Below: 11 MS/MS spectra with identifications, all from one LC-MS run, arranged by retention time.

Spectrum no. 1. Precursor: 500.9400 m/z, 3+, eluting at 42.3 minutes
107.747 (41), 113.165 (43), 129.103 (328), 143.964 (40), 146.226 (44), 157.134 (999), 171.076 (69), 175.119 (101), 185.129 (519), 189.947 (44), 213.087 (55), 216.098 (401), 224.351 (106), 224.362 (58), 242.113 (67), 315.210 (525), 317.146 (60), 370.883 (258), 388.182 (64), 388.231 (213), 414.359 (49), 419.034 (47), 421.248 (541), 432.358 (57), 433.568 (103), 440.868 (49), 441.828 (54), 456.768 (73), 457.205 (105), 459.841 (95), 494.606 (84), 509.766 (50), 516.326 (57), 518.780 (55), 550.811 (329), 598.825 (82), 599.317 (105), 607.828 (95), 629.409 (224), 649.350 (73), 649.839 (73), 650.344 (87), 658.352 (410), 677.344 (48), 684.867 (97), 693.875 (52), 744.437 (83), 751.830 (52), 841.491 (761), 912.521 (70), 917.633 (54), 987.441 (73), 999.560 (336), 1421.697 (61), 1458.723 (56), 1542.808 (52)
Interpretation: LATNTSAPDLKNVR via the M+1 peak
Confidence in the match: 90%
Other possibilities: nothing close
Interpreted peaks: 157.134 -> a2, 841.491 -> y7, 421.248 -> y7 2+, 315.210 -> y5 2+, 185.129 -> b2, 658.352 -> y12 2+, 216.098 -> internal-TN, 999.560 -> y9, 550.811 -> y10 2+, 629.409 -> y5, 388.231 -> y3, 599.317 -> y11-NH3 2+, 175.119 -> y1, 684.867 -> y13-H2O 2+, 607.828 -> y11 2+, 650.344 -> y12-NH3 2+ M+1, 494.606 -> precursor-H2O 3+, 744.437 -> y6, 598.825 -> y11-H2O 2+, 456.768 -> y8 2+, 649.839 -> y12-NH3 2+, 649.350 -> y12-H2O 2+, 912.521 -> y8, 388.182 -> internal-ATNT, 317.146 -> internal-TNT, 516.326 -> y4, 213.087 -> internal-PD, 693.875 -> y13 2+

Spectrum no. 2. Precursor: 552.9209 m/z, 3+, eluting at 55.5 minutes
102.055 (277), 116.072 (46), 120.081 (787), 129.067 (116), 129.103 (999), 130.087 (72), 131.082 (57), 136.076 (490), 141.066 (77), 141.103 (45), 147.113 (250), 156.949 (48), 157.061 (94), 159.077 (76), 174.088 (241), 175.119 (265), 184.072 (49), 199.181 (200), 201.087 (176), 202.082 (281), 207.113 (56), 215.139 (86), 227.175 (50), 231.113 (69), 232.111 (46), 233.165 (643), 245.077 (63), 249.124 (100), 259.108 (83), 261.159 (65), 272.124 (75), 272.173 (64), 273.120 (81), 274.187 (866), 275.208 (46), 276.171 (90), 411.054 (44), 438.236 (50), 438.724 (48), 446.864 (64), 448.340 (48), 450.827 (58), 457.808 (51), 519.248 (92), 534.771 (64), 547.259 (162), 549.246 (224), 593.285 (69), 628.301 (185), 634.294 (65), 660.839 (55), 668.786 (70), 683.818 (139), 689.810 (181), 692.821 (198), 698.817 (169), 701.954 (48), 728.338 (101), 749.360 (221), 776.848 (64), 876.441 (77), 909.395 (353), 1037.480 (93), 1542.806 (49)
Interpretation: NSAEAFKC(cam)SIC(cam)DVR
Confidence in the match: 99%
Other possibilities: nothing close
Interpreted peaks: 274.187 -> y2, 120.081 -> imm F, 909.395 -> y7, 202.082 -> b2, 102.055 -> imm E, 175.119 -> y1, 174.088 -> a2, 549.246 -> y4, 749.360 -> y6, 692.821 -> y11 2+, 628.301 -> y10 2+, 201.087 -> internal-AE, 683.818 -> y11-H2O 2+, 728.338 -> y12 2+, 1037.480 -> y8, 519.248 -> y8 2+, 276.171 -> internal-FK, 273.120 -> b3, 141.066 -> internal-SA-H2O, 159.077 -> internal-SA, 272.124 -> internal-AEA, 131.082 -> internal-SA-CO, 184.072 -> b2-H2O

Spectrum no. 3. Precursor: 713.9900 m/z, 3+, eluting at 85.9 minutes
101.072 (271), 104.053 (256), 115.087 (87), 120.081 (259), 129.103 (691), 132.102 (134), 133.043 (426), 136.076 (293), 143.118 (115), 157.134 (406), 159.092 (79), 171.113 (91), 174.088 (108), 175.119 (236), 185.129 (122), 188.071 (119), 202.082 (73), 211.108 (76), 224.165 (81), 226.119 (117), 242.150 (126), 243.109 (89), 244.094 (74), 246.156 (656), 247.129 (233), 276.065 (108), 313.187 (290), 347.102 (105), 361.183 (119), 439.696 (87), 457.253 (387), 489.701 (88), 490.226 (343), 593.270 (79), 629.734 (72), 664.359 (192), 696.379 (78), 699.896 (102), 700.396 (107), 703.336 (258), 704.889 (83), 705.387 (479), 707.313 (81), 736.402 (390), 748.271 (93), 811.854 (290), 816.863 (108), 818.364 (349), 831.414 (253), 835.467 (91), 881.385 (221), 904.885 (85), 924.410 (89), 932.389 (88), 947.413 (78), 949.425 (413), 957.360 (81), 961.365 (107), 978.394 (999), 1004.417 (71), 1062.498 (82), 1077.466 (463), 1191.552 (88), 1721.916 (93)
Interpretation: ALQYAC(cam)GNALVC(cam)DNVEDAR via the M+1 peak
Confidence in the match: 90%
Other possibilities: nothing close
Interpreted peaks: 978.394 -> y8, 246.156 -> y2, 1077.466 -> y9, 133.043 -> imm C(cam), 949.425 -> b9, 157.134 -> a2, 818.364 -> y7, 490.226 -> y4, 136.076 -> imm Y, 313.187 -> b3, 101.072 -> imm Q, 703.336 -> y6, 175.119 -> y1, 242.150 -> internal-LQ, 185.129 -> b2, 361.183 -> y3, 276.065 -> internal-C(cam)D, 961.365 -> y8-NH3, 243.109 -> internal-GNA, 932.389 -> b9-NH3, 489.701 -> y8 2+, 904.885 -> y16-H2O 2+, 1062.498 -> b10, 707.313 -> b6

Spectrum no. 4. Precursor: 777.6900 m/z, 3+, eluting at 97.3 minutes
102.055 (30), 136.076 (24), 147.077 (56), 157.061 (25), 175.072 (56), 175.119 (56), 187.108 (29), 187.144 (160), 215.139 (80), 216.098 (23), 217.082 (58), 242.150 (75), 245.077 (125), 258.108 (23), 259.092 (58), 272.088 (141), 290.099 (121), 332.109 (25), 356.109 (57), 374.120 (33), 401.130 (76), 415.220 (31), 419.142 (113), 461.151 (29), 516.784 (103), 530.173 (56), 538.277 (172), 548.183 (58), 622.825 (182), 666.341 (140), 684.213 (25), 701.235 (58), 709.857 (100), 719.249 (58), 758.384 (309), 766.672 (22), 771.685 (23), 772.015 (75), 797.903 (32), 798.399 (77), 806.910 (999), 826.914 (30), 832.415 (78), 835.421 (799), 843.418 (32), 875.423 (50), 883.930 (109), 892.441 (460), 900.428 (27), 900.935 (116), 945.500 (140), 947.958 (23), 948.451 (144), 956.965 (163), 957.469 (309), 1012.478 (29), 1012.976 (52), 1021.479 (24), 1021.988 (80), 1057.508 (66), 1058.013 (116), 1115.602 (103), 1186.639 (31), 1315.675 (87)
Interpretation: SSDEENGPPSSPDLDRIAASMR
Confidence in the match: 99%
Other possibilities: nothing close
Interpreted peaks: 806.910 -> y15 2+, 835.421 -> y16 2+, 892.441 -> y17 2+, 957.469 -> y18 2+ M+1, 758.384 -> y14 2+, 622.825 -> y11 2+, 956.965 -> y18 2+, 948.451 -> y18-NH3 2+, 272.088 -> b3-H2O, 666.341 -> y12 2+, 245.077 -> internal-DE, 290.099 -> b3, 419.142 -> b4, 883.930 -> y17-NH3 2+, 516.784 -> y9 2+, 709.857 -> y13 2+, 798.399 -> y15-NH3 2+, 401.130 -> b4-H2O, 772.015 -> precursor-NH3 3+, 701.235 -> b7-H2O, 719.249 -> b7, 259.092 -> internal-EE, 217.082 -> internal-DE-CO, 548.183 -> b5, 356.109 -> internal-DEE-H2O, 147.077 -> a2, 530.173 -> b5-H2O, 175.072 -> b2, 175.119 -> y1, 1012.976 -> y19-NH3 2+, 374.120 -> internal-DEE, 797.903 -> y15-H2O 2+, 826.914 -> y16-NH3 2+, 102.055 -> imm E, 461.151 -> internal-SDEE, 1012.478 -> y19-H2O 2+, 157.061 -> b2-H2O, 332.109 -> internal-SDE, 1021.479 -> y19 2+, 771.685 -> precursor-H2O 3+, 947.958 -> y18-H2O 2+

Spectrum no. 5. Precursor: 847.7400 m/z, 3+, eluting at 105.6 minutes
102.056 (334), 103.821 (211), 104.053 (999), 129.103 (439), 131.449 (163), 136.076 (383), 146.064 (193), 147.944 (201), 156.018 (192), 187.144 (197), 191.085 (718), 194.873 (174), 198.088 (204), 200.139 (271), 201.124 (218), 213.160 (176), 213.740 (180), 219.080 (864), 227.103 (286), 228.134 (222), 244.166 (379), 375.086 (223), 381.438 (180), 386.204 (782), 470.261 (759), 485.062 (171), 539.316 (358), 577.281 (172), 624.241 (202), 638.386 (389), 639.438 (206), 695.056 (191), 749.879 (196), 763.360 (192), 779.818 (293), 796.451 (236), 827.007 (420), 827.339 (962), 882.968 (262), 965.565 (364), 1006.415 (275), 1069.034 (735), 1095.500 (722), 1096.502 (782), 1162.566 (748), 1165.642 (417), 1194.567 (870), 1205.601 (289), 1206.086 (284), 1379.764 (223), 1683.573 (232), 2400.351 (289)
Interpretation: MSGEDEQQEQTIAEDLVVTKYK
Confidence in the match: 90%
Other possibilities: nothing close
Interpreted peaks: 104.053 -> imm M, 219.080 -> b2, 1069.034 -> y18 2+, 191.085 -> a2, 129.103 -> y1-H2O, 1165.642 -> y10, 638.386 -> y5, 136.076 -> imm Y, 965.565 -> y8, 539.316 -> y4, 102.056 -> imm E, 1205.601 -> y21 2+, 882.968 -> y15 2+, 1379.764 -> y12

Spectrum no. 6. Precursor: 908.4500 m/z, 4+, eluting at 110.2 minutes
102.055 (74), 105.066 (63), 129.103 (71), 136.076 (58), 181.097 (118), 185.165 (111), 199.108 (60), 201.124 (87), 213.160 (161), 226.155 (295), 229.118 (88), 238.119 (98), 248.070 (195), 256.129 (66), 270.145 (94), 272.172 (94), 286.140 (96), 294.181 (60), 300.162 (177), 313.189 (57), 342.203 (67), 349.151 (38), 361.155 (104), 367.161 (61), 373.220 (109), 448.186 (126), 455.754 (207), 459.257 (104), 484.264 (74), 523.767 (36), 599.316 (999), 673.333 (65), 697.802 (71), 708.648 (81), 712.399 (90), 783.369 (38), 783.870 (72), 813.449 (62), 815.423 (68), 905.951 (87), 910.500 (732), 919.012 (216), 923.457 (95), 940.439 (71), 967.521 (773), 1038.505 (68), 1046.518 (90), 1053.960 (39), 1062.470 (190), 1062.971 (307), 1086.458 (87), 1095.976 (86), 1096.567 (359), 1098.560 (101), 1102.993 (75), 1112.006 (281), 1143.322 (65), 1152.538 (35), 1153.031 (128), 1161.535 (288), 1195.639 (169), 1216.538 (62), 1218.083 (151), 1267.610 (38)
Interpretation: SC(cam)LSPKPPQGQEQQGQEDEVVLVEGPTLPETPR via the M+1 peak
Confidence in the match: 90%
Other possibilities: nothing close
Interpreted peaks: 599.316 -> y5, 967.521 -> y9, 910.500 -> y8, 1096.567 -> y10, 1062.971 -> b19 2+ M+1, 226.155 -> internal-PK, 1161.535 -> b21 2+, 1112.006 -> b20 2+, 455.754 -> y8 2+, 248.070 -> b2, 1062.470 -> b19 2+, 300.162 -> y5 2+, 1195.639 -> y11, 213.160 -> internal-VL, 1218.083 -> b22 2+, 1153.031 -> b21-NH3 2+, 448.186 -> b4, 181.097 -> internal-PT-H2O, 185.165 -> internal-VL-CO, 373.220 -> y3, 361.155 -> b3, 238.119 -> internal-GPT-H2O, 286.140 -> internal-VEG, 272.172 -> y2, 712.399 -> y6, 229.118 -> internal-EV, 201.124 -> internal-LS, 1102.993 -> b20-H2O 2+, 484.264 -> y9 2+, 102.055 -> imm E, 783.870 -> b14 2+ M+1, 940.439 -> b17 2+, 342.203 -> internal-LVE, 256.129 -> internal-GPT, 673.333 -> b6, 813.449 -> y7, 199.108 -> internal-PT, 313.189 -> internal-SPK, 1053.960 -> b19-NH3 2+, 1267.610 -> b23 2+, 783.369 -> b14 2+, 1152.538 -> b21-H2O 2+

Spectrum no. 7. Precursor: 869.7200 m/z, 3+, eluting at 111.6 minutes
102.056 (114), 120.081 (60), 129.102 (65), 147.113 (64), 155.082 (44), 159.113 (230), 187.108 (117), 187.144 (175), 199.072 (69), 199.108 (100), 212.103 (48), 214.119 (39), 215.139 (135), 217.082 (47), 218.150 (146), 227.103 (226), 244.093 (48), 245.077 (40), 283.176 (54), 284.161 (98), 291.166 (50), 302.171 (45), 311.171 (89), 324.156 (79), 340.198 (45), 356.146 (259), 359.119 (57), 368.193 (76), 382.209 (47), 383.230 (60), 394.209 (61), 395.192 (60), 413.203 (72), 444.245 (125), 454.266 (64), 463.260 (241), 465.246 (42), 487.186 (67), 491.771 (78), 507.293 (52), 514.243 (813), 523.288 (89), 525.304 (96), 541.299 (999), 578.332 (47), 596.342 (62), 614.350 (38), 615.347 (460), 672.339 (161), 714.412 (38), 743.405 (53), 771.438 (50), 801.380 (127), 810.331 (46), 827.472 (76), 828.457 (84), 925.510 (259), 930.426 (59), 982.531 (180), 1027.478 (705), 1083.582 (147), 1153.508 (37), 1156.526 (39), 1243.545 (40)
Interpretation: TLSVAAAFNEDEDSEPEEMPPEAK via the M+1 peak
Confidence in the match: 85%
Other possibilities: anything else (15%)
Interpreted peaks: 541.299 -> y5, 514.243 -> y9 2+, 1027.478 -> y9, 356.146 -> internal-EPE, 159.113 -> internal-SV-CO, 227.103 -> internal-EP, 187.144 -> a2, 672.339 -> y6, 218.150 -> y2, 215.139 -> b2, 801.380 -> y7, 444.245 -> y4, 187.108 -> internal-SV, 102.056 -> imm E, 199.108 -> internal-EP-CO, 284.161 -> b3-H2O, 525.304 -> b6-H2O, 523.288 -> y5-H2O, 324.156 -> internal-PPE, 199.072 -> internal-SE-H2O, 487.186 -> internal-PEEM, 129.102 -> y1-H2O, 147.113 -> y1, 454.266 -> b5-H2O, 596.342 -> b7-H2O, 395.192 -> internal-PPEA, 383.230 -> b4-H2O, 120.081 -> imm F, 930.426 -> y8, 359.119 -> internal-NED, 743.405 -> b8-H2O, 244.093 -> internal-NE, 217.082 -> internal-SE, 302.171 -> b3, 245.077 -> internal-ED, 1243.545 -> y11, 1156.526 -> y10, 214.119 -> internal-AAA, 614.350 -> b7

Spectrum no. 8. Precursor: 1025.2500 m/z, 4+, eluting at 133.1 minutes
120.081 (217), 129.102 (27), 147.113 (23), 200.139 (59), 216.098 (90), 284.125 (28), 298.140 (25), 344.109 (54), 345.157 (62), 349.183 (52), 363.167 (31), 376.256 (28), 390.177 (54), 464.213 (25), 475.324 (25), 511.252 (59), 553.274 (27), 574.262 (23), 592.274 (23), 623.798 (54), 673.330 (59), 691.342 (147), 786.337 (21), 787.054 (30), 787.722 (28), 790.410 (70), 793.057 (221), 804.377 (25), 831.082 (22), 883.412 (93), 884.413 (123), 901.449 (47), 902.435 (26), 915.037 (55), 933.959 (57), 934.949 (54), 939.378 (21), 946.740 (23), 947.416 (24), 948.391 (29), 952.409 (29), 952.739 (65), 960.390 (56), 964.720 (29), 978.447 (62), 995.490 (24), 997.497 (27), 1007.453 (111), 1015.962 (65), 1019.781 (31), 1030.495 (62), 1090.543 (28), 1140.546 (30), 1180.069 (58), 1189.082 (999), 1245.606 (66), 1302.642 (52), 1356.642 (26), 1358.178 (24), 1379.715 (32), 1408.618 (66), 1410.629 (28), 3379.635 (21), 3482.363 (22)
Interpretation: NTFTQVVQGNEFQNIPGEQVTEEQFTDEQGNIVTKK via the M+1 peak
Confidence in the match: 90%
Other possibilities: nothing close
Interpreted peaks: 1189.082 -> y21 2+, 793.057 -> y21 3+, 120.081 -> imm F, 691.342 -> b6, 216.098 -> b2, 790.410 -> b7, 345.157 -> b3-H2O, 511.252 -> internal-PGEQV, 673.330 -> b6-H2O, 1180.069 -> y21-H2O 2+, 933.959 -> y16 2+, 390.177 -> internal-FQN, 1302.642 -> y23 2+, 901.449 -> b8-NH3, 1379.715 -> y12, 363.167 -> b3, 1140.546 -> y20 2+, 284.125 -> internal-PGE, 376.256 -> y3, 129.102 -> y1-H2O, 464.213 -> b4, 475.324 -> y4, 147.113 -> y1, 592.274 -> b5, 574.262 -> b5-H2O

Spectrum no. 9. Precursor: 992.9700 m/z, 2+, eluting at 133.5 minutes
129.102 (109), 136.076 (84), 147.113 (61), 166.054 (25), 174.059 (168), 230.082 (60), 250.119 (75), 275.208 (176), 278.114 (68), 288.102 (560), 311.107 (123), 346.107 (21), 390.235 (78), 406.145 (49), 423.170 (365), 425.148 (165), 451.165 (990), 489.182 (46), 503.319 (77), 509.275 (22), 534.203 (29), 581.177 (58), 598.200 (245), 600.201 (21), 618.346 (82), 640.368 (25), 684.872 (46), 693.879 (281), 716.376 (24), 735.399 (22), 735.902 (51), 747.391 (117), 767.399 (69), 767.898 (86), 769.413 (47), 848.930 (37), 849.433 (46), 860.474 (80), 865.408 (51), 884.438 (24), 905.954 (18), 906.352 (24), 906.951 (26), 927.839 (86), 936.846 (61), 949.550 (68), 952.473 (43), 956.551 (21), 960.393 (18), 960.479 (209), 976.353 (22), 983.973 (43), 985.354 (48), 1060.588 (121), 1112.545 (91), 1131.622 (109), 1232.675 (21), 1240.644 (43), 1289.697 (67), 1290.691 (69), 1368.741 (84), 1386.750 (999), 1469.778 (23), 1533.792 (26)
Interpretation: (carb)-MNYM(ox)PGTASLIEDIDKK
Confidence in the match: 99%
Other possibilities: nothing close
Interpreted peaks: 1386.750 -> y13, 693.879 -> y13 2+, 275.208 -> y2, 425.148 -> internal-NYM(ox), 1060.588 -> y9, 747.391 -> y6, 129.102 -> y1-H2O, 1131.622 -> y10, 767.898 -> y14 2+ M+1, 136.076 -> imm Y, 1368.741 -> y13-H2O, 618.346 -> y5, 860.474 -> y7, 390.235 -> y3, 503.319 -> y4, 1290.691 -> y12 M+1, 767.399 -> y14 2+, 1289.697 -> y12, 147.113 -> y1, 581.177 -> b4-H2O, 684.872 -> y13-H2O 2+, 849.433 -> y15 2+ M+1, 983.973 -> precursor-H2O 2+, 848.930 -> y15 2+, 1533.792 -> y14, 1469.778 -> y14-CH4SO, 735.399 -> y14-CH4SO 2+, 1232.675 -> y11, 905.954 -> y16 2+

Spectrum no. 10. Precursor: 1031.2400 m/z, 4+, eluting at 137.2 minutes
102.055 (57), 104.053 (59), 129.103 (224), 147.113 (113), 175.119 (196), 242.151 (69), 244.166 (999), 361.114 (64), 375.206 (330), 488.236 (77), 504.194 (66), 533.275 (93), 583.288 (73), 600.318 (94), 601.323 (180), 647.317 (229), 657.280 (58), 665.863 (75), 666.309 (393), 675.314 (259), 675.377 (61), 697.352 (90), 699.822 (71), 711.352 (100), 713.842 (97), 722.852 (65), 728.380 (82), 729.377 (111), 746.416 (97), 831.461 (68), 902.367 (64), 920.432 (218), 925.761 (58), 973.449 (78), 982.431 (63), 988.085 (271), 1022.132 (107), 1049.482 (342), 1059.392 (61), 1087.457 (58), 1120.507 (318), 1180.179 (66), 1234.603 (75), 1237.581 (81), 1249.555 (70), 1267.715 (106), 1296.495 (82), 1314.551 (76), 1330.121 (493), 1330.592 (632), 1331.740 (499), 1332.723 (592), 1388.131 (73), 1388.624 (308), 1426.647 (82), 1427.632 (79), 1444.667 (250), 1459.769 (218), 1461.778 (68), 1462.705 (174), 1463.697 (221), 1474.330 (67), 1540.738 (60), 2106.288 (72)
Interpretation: STDEAQGGKTSSVTIPELDDNKAEEGDILAEC(cam)INSAMPK via the M+1 peak
Confidence in the match: 90%
Other possibilities: nothing close
Interpreted peaks: 244.166 -> y2, 1330.121 -> y24 2+, 666.309 -> b14-H2O 2+, 1049.482 -> y9, 375.206 -> y3, 1120.507 -> y10, 1388.624 -> b27 2+ M+1, 675.314 -> b14 2+, 1444.667 -> b28 2+, 647.317 -> y6, 129.103 -> y1-H2O, 1463.697 -> b15 M+1, 920.432 -> y8, 1462.705 -> b15, 147.113 -> y1, 533.275 -> y5, 1237.581 -> b24 2+, 1388.131 -> b27 2+, 504.194 -> b5, 722.852 -> b15-H2O 2+, 104.053 -> imm M, 925.761 -> b27 3+, 102.055 -> imm E

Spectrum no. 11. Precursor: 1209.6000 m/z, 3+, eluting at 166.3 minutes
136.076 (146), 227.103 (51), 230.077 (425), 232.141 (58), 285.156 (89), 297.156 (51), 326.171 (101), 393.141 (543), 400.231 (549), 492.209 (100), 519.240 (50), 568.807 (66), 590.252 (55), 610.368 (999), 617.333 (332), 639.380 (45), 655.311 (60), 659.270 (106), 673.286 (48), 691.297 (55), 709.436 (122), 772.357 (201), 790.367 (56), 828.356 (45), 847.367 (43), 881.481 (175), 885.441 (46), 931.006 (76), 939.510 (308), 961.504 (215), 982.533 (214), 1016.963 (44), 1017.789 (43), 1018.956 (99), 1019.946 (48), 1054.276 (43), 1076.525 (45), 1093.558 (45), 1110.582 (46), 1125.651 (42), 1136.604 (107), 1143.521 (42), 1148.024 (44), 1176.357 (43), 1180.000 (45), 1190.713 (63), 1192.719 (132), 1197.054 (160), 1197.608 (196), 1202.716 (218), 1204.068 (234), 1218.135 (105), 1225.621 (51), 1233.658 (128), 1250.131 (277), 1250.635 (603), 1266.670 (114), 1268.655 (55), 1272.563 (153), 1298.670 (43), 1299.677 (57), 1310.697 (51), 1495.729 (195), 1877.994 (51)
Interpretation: SMEELTVIQC(cam)TSQELPAQTGLLSQTGDVPLPAGR
Confidence in the match: 90%
Other possibilities: nothing close
Interpreted peaks: 610.368 -> y6, 400.231 -> y4, 939.510 -> y19 2+, 982.533 -> y10, 772.357 -> b7-H2O, 881.481 -> y9, 709.436 -> y7, 931.006 -> y19-NH3 2+, 232.141 -> y2, 790.367 -> b7, 590.252 -> b5, 691.297 -> b6, 1310.697 -> y13, 297.156 -> internal-PAQ, 1877.994 -> y19, 673.286 -> b6-H2O, 1110.582 -> y11, 885.441 -> b8-H2O, 1093.558 -> y11-NH3, 1298.670 -> y25 2+

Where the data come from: The sample was sourced from Homo sapiens. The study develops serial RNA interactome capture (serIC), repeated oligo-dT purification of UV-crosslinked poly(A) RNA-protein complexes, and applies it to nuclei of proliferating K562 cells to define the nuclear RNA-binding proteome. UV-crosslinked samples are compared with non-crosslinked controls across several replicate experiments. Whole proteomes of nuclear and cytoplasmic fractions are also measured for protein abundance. Sample details: strain: K562; material: cytoplasmic fraction; extract: total protein; method: nanoLC-MS/MS Q Exactive Plus, data-dependent. Protein cleavage by trypsin. For these spectra the fragmentation method was HCD.